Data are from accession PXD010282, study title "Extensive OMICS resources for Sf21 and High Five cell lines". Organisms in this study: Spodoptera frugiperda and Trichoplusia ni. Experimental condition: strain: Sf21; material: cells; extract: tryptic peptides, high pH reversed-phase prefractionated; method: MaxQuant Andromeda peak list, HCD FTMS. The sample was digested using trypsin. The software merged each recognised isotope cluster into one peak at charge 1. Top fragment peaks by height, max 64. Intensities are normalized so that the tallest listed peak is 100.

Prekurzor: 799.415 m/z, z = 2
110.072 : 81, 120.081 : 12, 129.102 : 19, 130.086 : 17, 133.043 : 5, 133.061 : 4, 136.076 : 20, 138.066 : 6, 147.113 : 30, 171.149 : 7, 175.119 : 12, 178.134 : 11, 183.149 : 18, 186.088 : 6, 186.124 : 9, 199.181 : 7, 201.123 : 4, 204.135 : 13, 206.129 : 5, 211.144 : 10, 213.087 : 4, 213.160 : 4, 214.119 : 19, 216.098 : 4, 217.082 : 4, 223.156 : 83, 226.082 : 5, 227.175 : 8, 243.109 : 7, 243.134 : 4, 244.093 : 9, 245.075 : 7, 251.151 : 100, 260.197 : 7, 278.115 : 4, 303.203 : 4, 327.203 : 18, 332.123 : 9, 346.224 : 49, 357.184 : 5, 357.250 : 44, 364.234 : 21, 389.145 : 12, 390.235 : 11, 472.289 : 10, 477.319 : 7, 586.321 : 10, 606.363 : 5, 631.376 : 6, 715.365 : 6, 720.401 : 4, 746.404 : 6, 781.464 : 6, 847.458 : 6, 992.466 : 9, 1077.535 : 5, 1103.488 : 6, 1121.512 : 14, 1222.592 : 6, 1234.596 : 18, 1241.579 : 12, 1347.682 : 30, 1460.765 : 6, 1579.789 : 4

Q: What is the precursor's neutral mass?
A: M = (m/z − 1.00728) × 2 = 1596.815 Da.

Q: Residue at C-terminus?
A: K = lysine.

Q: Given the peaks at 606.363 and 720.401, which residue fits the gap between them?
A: With a residue mass of 114.043, asparagine (N) matches the gap of 114.038.

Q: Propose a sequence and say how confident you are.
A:
* HLLIENYENDPIK | 0.99

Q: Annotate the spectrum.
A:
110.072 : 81 immonium H, 120.081 : 12 none, 129.102 : 19 y1-18, 130.086 : 17 y1-17, 133.043 : 5 none, 133.061 : 4 none, 136.076 : 20 immonium Y, 138.066 : 6 none, 147.113 : 30 y1, 171.149 : 7 none, 175.119 : 12 none, 178.134 : 11 none, 183.149 : 18 internal PI-28, 186.088 : 6 none, 186.124 : 9 none, 199.181 : 7 internal LL-28, 201.123 : 4 none, 204.135 : 13 none, 206.129 : 5 none, 211.144 : 10 internal PI, 213.087 : 4 internal DP, 213.160 : 4 none, 214.119 : 19 none, 216.098 : 4 internal EN-28, 217.082 : 4 none, 223.156 : 83 a2, 226.082 : 5 internal EN-18, 227.175 : 8 internal LL, 243.109 : 7 none, 243.134 : 4 internal IE, 244.093 : 9 internal EN, 245.075 : 7 none, 251.151 : 100 b2, 260.197 : 7 y2, 278.115 : 4 internal NY, 303.203 : 4 none, 327.203 : 18 none, 332.123 : 9 none, 346.224 : 49 b3-18, 357.184 : 5 none, 357.250 : 44 y3, 364.234 : 21 b3, 389.145 : 12 none, 390.235 : 11 none, 472.289 : 10 none, 477.319 : 7 b4, 586.321 : 10 y5, 606.363 : 5 b5, 631.376 : 6 none, 715.365 : 6 y6, 720.401 : 4 b6, 746.404 : 6 none, 781.464 : 6 none, 847.458 : 6 none, 992.466 : 9 y8, 1077.535 : 5 none, 1103.488 : 6 none, 1121.512 : 14 y9, 1222.592 : 6 none, 1234.596 : 18 y10, 1241.579 : 12 b10, 1347.682 : 30 y11, 1460.765 : 6 y12, 1579.789 : 4 none

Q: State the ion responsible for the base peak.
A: m/z 251.151 is identified as b2, representing the first 2 residues (HL), charge 1+.